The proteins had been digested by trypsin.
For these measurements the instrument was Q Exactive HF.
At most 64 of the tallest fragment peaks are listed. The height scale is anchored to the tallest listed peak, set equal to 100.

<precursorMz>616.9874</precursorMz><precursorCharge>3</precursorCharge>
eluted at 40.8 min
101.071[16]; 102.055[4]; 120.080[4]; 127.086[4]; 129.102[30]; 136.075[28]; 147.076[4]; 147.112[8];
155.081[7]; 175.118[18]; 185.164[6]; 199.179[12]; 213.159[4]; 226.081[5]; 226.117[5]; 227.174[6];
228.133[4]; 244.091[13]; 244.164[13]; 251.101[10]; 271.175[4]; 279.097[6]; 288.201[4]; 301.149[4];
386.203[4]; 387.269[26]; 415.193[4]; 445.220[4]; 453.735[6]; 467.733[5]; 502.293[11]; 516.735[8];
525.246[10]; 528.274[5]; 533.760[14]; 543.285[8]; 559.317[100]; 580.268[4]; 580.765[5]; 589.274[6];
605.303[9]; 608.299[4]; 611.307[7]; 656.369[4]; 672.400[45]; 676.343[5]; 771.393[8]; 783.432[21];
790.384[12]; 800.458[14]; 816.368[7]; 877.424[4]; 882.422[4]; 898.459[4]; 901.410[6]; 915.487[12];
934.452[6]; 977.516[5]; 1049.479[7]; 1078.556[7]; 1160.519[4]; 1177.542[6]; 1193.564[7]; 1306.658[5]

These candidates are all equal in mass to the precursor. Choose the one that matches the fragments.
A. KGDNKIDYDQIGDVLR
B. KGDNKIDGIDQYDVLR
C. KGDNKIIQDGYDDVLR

Chosen: A (KGDNKIDYDQIGDVLR).

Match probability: 99%
Peak assignments: Imm-Q at 101.071 | Imm-Y at 136.075 | y1 at 175.118 | internal-VL-CO at 185.164 | internal-VL at 213.159 | internal-DQ at 244.091 | internal-DY-CO at 251.101 | y2-NH3 at 271.175 | internal-DY at 279.097 | y2 at 288.201 | b3 at 301.149 | b7²⁺ at 386.203 | y3 at 387.269 | b4 at 415.193 | b8²⁺ at 467.733 | y4 at 502.293 | b9-NH3²⁺ at 516.735 | b9²⁺ at 525.246 | b5 at 543.285 | y5 at 559.317 | b10-H2O²⁺ at 580.268 | b10-NH3²⁺ at 580.765 | b10²⁺ at 589.274 | precursor-NH3³⁺ at 611.307 | b6 at 656.369 | y6 at 672.400 | b7 at 771.393 | y7-NH3 at 783.432 | y7 at 800.458 | y8-NH3 at 898.459 | y8 at 915.487 | b8 at 934.452 | b9 at 1049.479 | y9 at 1078.556 | b10-NH3 at 1160.519 | b10 at 1177.542 | y10 at 1193.564 | y11 at 1306.658